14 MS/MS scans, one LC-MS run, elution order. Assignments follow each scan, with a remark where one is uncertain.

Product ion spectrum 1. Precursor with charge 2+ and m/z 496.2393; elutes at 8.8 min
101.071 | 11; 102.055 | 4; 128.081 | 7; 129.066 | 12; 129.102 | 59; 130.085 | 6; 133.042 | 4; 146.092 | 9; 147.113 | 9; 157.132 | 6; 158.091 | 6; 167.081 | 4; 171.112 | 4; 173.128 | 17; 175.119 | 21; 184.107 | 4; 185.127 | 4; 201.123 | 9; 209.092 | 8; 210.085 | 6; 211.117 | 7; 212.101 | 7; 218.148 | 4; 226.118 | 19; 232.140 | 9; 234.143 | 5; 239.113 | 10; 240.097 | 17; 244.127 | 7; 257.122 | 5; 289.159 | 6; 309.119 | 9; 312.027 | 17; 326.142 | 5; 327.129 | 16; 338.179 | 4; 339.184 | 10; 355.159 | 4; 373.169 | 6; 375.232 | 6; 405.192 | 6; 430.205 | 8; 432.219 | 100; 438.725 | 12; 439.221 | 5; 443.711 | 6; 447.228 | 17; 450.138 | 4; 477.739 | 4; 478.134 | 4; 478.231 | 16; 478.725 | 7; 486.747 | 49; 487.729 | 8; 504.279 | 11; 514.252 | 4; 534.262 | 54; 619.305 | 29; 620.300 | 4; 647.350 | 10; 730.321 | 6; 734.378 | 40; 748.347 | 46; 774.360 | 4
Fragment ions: [(175.119, "y1 +R"), (375.232, "y3 +SL"), (504.279, "y4 +E"), (619.305, "y5 +D"), (748.347, "y6 +E"), (438.725, "y7²⁺ +K"), (244.127, "b2 +DK"), (373.169, "b3 +E"), (309.119, "b5²⁺ +DE"), (158.091, "y1-NH3"), (430.205, "y7-NH3²⁺"), (226.118, "b2-H2O"), (355.159, "b3-H2O"), (487.729, "precursor-NH3²⁺"), (102.055, "Imm-E")]
Peptide matches:
1. DKEDESLR (confidence 0.95)
Formula: C39H66N12O18
Share of listed intensity explained: 23%
Neutral mass: 990.464 Da

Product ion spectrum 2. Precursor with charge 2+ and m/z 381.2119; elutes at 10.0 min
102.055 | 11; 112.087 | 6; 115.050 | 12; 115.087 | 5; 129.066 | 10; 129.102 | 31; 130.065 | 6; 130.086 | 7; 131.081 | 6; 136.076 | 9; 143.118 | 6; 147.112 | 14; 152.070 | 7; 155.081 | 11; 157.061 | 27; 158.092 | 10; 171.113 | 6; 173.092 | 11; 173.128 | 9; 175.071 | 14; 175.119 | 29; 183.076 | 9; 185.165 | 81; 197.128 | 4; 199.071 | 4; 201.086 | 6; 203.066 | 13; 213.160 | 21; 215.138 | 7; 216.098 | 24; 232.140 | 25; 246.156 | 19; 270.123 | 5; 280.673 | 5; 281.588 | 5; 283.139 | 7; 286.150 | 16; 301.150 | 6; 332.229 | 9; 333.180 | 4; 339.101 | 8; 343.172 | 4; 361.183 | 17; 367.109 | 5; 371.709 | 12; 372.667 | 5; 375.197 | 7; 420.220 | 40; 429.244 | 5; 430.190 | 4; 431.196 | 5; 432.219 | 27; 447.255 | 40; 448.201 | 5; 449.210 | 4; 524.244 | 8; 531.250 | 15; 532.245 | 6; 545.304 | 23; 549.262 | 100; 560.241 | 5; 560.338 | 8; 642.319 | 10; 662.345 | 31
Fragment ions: [(175.119, "y1 +R"), (246.156, "y2 +A"), (375.197, "y3 +E"), (549.262, "y5 +SS"), (662.345, "y6 +L"), (213.160, "b2 +VL"), (158.092, "y1-NH3"), (531.250, "y5-H2O"), (185.165, "a2"), (102.055, "Imm-E"), (112.087, "Imm-R-NH3")]
Peptide matches:
1. VLSSEAR (confidence 0.45)
2. VLEGTSR (confidence 0.35)
The evidence is split between these peptides.
Neutral mass: 760.409 Da

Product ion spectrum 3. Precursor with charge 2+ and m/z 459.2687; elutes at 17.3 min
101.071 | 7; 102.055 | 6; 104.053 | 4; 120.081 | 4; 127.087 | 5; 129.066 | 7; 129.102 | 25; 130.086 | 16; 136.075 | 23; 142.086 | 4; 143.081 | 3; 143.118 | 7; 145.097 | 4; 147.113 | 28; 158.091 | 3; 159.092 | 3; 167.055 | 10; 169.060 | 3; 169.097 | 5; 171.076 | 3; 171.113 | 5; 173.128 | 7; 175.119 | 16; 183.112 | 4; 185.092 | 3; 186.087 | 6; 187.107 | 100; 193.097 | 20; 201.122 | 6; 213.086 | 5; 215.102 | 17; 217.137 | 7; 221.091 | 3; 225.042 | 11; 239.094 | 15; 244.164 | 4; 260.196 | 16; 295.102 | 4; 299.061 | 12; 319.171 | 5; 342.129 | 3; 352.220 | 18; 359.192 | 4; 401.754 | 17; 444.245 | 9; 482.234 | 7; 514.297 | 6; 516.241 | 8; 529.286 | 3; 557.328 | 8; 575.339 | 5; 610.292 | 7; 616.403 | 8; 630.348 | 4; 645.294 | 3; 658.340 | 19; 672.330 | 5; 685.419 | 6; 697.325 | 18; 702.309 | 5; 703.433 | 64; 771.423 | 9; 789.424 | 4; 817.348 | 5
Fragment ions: [(147.113, "y1 +K"), (260.196, "y2 +L"), (187.107, "b2 +VS"), (444.245, "b4 +EK"), (658.340, "b6 +DV"), (771.423, "b7 +L"), (129.102, "y1-H2O"), (130.086, "y1-NH3"), (169.097, "b2-H2O"), (630.348, "a6"), (102.055, "Imm-E")]
Peptide matches:
1. VSEKDVLK (confidence 0.20)
2. VSDVKELK (confidence 0.15)
The evidence is split between these peptides.
Neutral mass: 916.523 Da

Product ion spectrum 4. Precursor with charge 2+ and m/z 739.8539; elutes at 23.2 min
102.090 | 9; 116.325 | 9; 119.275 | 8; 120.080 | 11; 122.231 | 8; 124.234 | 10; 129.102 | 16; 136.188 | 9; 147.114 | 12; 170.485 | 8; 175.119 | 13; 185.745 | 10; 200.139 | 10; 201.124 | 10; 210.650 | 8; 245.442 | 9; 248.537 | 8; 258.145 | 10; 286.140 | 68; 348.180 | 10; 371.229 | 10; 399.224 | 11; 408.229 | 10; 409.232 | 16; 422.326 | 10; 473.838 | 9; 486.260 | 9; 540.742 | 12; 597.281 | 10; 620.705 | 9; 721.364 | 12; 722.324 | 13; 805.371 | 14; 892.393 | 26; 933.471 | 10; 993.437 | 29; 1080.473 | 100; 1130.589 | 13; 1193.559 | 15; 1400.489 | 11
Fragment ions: [(147.114, "y1 +K"), (805.371, "y7"), (892.393, "y8 +S"), (993.437, "y9 +T"), (1080.473, "y10 +S"), (540.742, "y10²⁺"), (1193.559, "y11 +I"), (597.281, "y11²⁺"), (286.140, "b3 +GDI"), (399.224, "b4 +I"), (486.260, "b5 +S"), (129.102, "y1-H2O"), (258.145, "a3"), (371.229, "a4"), (201.124, "int(IS)")]
Peptide matches:
1. GDIISTSNGDEKDK (confidence 0.90)
Formula: C59H99N17O27
Share of listed intensity explained: 58%
Neutral mass: 1477.693 Da

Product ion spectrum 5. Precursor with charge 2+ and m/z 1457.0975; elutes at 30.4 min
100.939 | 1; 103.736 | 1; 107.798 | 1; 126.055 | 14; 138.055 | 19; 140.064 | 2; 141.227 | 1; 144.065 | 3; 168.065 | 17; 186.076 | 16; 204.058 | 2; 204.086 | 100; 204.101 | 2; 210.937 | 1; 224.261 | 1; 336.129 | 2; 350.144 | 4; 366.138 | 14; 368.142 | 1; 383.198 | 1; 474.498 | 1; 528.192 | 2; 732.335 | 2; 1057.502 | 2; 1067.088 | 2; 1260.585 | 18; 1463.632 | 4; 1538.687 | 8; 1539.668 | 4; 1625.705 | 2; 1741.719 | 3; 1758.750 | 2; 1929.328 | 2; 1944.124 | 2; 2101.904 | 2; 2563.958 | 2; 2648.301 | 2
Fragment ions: none
Peptide matches: no peptide assigned
Neutral mass: 2912.180 Da

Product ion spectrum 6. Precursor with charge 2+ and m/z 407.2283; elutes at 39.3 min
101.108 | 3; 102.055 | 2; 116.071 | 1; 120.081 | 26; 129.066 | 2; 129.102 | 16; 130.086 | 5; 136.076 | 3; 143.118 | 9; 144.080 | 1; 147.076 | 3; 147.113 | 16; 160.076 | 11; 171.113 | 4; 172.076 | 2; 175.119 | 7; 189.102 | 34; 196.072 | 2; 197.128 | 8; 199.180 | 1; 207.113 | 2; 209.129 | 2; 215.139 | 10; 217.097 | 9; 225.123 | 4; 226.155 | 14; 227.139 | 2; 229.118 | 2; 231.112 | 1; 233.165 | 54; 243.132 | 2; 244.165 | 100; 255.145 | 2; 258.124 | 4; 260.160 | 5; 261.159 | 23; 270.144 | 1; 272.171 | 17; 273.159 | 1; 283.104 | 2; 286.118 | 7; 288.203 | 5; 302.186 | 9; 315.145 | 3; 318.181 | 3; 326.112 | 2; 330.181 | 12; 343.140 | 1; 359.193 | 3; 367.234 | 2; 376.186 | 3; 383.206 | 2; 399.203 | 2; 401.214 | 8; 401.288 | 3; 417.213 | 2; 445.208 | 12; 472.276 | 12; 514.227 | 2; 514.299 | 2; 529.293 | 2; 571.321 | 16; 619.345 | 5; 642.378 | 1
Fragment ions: [(175.119, "y1 +R"), (272.171, "y2 +P"), (401.214, "y3 +E"), (514.299, "y4 +L"), (571.321, "y5 +G"), (243.132, "b2 +EL"), (255.145, "y2-NH3"), (383.206, "y3-H2O"), (225.123, "b2-H2O"), (102.055, "a1"), (215.139, "a2")]
Peptide matches:
1. ELGLEPR (confidence 0.90)
Formula: C35H60N10O12
Share of listed intensity explained: 13%
Neutral mass: 812.442 Da

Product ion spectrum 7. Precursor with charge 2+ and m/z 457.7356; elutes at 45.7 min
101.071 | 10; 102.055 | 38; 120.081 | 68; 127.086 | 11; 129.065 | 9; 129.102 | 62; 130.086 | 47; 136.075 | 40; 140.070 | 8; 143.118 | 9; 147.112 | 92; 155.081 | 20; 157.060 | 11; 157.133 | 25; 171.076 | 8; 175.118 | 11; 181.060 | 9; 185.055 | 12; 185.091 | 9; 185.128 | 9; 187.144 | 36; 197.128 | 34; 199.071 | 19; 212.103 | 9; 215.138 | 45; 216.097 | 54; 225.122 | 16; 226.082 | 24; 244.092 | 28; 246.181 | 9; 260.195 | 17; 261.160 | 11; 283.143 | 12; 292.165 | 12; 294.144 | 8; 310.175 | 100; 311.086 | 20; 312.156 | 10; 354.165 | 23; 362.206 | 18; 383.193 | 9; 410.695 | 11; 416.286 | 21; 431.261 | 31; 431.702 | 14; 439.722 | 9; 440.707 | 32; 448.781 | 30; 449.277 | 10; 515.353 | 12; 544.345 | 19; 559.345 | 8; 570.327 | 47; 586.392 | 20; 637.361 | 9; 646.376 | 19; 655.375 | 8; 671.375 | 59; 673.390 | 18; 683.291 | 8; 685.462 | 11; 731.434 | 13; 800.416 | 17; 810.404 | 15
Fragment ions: [(147.112, "y1 +K"), (310.175, "y2 +Y"), (570.327, "y4 +LF"), (671.375, "y5 +T"), (800.416, "y6 +E"), (244.092, "b2 +NE"), (129.102, "y1-H2O"), (130.086, "y1-NH3"), (292.165, "y2-H2O"), (226.082, "b2-H2O"), (216.097, "a2"), (362.206, "int(TLF)"), (102.055, "Imm-E"), (120.081, "Imm-F"), (136.075, "Imm-Y")]
Peptide matches:
1. NETLFYK (confidence 0.90)
Formula: C43H63N9O13
Share of listed intensity explained: 48%
Neutral mass: 913.457 Da

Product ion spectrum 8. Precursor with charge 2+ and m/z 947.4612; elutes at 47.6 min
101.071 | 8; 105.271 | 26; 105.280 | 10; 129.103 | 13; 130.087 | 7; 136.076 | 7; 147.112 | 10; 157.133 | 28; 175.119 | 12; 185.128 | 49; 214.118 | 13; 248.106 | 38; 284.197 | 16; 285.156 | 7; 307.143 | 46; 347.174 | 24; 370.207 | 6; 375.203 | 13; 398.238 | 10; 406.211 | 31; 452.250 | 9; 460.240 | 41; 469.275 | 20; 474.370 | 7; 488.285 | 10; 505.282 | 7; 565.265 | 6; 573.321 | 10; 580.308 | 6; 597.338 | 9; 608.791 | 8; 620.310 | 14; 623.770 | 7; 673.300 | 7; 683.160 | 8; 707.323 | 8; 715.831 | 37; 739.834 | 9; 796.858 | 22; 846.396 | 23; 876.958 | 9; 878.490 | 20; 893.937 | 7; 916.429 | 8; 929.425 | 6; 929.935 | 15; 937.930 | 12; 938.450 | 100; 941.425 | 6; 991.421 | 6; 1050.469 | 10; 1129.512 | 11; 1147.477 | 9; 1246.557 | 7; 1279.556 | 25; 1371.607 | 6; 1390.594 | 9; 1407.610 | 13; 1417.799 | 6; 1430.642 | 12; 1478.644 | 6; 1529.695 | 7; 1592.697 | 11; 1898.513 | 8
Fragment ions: none
Peptide matches: unknown
Neutral mass: 1892.908 Da

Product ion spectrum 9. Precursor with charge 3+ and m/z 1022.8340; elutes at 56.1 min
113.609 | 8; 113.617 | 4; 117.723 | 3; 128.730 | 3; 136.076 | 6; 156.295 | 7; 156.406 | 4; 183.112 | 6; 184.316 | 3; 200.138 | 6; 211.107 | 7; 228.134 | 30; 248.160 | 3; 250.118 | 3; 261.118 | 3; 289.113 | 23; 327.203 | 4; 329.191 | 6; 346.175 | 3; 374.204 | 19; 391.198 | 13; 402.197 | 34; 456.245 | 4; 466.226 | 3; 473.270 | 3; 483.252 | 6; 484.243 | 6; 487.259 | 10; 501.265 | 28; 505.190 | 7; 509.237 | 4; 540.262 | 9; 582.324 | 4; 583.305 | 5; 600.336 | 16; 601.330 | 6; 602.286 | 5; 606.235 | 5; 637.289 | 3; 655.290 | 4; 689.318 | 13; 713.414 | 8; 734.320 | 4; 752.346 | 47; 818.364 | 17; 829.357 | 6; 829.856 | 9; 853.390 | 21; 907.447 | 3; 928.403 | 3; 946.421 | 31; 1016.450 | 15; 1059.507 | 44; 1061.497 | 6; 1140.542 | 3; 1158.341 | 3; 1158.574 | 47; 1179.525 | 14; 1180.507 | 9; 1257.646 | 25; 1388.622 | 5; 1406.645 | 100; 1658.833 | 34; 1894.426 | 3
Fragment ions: none
Peptide matches: no confident match
Neutral mass: 3065.480 Da

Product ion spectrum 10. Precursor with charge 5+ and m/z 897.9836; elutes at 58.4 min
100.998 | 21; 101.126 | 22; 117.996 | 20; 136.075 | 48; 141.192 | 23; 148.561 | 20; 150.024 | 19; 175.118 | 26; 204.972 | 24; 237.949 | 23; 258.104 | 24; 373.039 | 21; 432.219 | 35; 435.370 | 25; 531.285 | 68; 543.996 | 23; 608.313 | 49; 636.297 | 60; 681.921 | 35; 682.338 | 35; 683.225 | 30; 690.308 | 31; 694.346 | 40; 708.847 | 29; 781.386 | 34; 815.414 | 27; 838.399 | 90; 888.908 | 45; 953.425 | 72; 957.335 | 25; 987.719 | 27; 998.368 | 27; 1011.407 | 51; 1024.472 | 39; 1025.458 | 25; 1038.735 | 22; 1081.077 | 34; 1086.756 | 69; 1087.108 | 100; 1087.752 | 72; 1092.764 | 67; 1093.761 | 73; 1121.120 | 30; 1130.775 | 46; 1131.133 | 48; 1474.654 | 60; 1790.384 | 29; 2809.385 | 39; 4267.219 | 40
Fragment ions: none
Peptide matches: no reliable match
Neutral mass: 4484.882 Da

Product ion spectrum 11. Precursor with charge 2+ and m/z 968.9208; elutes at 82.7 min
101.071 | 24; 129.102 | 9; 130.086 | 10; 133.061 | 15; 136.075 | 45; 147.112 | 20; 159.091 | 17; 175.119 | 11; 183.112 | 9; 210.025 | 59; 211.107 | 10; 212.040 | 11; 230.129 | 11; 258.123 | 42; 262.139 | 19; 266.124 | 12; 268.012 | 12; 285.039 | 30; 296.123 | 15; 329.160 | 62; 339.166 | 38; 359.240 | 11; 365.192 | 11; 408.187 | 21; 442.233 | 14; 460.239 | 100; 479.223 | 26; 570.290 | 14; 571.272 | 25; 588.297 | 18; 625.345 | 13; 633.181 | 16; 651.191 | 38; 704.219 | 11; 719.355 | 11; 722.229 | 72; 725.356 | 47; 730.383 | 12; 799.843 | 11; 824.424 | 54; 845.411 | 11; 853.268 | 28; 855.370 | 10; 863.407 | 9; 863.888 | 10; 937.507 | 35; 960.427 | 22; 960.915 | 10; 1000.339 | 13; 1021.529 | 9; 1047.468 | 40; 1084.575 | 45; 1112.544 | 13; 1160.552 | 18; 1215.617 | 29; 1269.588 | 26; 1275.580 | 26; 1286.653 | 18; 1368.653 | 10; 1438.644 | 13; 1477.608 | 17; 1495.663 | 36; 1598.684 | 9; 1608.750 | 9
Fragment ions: none
Peptide matches: unassigned
Neutral mass: 1935.827 Da

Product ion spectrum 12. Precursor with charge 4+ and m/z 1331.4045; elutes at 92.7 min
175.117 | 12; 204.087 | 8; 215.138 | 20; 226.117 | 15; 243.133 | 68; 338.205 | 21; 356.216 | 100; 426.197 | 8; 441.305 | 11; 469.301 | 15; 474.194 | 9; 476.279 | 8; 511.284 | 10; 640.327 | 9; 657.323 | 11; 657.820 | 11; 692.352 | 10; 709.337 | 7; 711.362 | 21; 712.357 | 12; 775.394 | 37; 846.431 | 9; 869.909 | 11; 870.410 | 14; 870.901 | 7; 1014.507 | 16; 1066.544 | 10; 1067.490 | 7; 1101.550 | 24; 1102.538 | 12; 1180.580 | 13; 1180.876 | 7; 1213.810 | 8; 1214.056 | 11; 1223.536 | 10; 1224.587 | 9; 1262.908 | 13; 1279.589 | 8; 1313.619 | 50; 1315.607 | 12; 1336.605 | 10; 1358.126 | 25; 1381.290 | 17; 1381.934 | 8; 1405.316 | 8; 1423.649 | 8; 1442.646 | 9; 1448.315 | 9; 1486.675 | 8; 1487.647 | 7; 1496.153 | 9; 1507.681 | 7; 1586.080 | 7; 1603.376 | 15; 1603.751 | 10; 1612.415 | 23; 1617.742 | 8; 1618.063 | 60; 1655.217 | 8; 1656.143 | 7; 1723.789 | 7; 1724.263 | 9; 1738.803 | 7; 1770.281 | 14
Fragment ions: none
Peptide matches: none found
Neutral mass: 5321.589 Da

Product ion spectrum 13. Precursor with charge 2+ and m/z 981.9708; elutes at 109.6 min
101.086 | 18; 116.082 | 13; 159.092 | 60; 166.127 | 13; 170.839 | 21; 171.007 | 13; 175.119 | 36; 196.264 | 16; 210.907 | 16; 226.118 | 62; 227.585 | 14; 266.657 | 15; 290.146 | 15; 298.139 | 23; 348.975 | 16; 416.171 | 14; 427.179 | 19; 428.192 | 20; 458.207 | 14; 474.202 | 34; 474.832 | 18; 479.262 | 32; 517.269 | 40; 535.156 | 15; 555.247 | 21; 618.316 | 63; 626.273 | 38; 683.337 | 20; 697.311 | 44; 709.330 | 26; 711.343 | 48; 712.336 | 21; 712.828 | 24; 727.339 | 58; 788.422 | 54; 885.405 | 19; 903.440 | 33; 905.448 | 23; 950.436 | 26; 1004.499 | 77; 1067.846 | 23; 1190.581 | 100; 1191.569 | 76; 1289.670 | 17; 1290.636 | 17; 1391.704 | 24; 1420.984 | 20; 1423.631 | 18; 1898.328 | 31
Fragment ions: none
Peptide matches: unknown
Neutral mass: 1961.927 Da

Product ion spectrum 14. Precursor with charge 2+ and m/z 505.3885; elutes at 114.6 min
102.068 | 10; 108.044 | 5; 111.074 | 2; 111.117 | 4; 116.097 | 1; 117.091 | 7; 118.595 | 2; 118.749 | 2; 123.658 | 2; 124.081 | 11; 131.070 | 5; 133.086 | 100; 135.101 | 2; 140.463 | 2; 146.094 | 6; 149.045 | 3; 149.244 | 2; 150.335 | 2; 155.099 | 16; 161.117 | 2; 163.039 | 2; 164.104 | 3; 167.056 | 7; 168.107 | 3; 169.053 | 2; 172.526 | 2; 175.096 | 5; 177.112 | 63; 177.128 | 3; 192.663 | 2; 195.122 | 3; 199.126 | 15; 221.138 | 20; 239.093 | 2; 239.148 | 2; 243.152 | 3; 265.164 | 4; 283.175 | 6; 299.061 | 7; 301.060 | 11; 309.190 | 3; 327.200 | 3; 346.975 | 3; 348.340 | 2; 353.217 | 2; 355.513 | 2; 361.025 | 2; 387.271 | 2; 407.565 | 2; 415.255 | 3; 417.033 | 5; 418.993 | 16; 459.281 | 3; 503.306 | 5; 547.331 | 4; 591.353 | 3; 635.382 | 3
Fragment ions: none
Peptide matches: no reliable match
Neutral mass: 1008.762 Da

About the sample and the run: Organism: Marchantia polymorpha. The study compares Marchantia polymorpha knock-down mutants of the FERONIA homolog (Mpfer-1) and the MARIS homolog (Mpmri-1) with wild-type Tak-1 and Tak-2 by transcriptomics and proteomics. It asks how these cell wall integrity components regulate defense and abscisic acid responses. The sample: run type: fraction series; material: thallus with rhizoids; pooled conditions: Tak-1, Tak-2, Mpfer-1, Mpmri-1; extract: strong cation exchange fractionation; fraction: SCX fraction 5. Digestion protease: trypsin. MS instrument: Q Exactive Plus | fragmentation: HCD.